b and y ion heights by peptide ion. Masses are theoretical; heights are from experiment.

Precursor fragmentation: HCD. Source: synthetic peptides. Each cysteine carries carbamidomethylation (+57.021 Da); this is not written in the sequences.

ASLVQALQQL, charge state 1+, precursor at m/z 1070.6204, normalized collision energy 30
260.160; 40 y2
272.160; 51 b3
371.229; 57 b4
388.219; 20 y3
499.287; 60 b5
570.325; 100 b6
683.409; 65 b7
700.399; 19 y6
811.467; 25 b8

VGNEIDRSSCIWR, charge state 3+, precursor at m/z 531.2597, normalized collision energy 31
157.097; 6 b2
175.119; 3 y1
271.140; 2 b3
361.198; 2 y2
474.282; 2 y3
482.743; 8 y7++
540.256; 10 y8++
596.798; 19 y9++
634.313; 2 y4
661.320; 15 y10++
718.341; 32 y11++
721.345; 1 y5
746.852; 100 y12++
808.377; 1 y6

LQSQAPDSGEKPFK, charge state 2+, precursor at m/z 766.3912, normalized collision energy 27
147.113; 4 y1
242.150; 40 b2
294.181; 1 y2
329.182; 9 b3
391.234; 19 y3
457.241; 6 b4
502.756; 3 y9++
519.329; 9 y4
528.278; 21 b5
538.275; 4 y10++
645.820; 38 y12++
648.372; 2 y5
705.393; 4 y6
709.849; 7 y13++
740.357; 4 b7
792.425; 15 y7
907.452; 3 y8
1004.505; 100 y9
1013.453; 3 b10
1075.542; 32 y10
1141.548; 4 b11
1203.600; 9 y11
1290.632; 55 y12
1385.670; 1 b13

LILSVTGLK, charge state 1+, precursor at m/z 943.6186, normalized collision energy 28
147.113; 6 y1
227.175; 27 b2
260.197; 5 y2
317.218; 31 y3
340.259; 16 b3
418.266; 100 y4
427.292; 20 b4
517.334; 31 y5
526.360; 6 b5
604.366; 56 y6
627.408; 13 b6
684.429; 27 b7
717.451; 54 y7
797.513; 15 b8
830.535; 5 y8

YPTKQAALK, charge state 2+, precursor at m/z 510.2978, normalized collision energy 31
147.113; 16 y1
260.197; 5 y2
261.123; 6 b2
362.171; 2 b3
380.240; 8 y7++
402.271; 3 y4
428.766; 100 y8++
490.266; 2 b4
530.330; 6 y5
658.425; 9 y6
689.362; 3 b6
759.472; 23 y7
856.525; 14 y8
873.483; 8 b8

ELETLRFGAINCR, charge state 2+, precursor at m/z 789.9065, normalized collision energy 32
175.119; 56 y1
243.134; 34 b2
372.177; 20 b3
449.193; 18 y3
553.798; 17 y9++
562.277; 17 y4
586.308; 15 b5
604.322; 100 y10++
633.314; 15 y5
690.335; 61 y6
725.385; 95 y12++
742.409; 25 b6
837.404; 95 y7
1017.536; 26 b9
1130.620; 36 b10
1244.663; 22 b11
1404.694; 18 b12

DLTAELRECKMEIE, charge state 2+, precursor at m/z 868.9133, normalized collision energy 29
148.060; 35 y1
229.118; 38 b2
261.145; 26 y2
330.166; 15 b3
521.228; 9 y4
530.246; 9 b5
643.330; 6 b6
674.323; 38 b11++
738.845; 100 b12++
754.858; 15 y12++
795.387; 41 b13++
799.431; 9 b7
811.400; 26 y13++
928.473; 15 b8
1088.504; 21 b9
1207.581; 12 y9
1216.599; 24 b10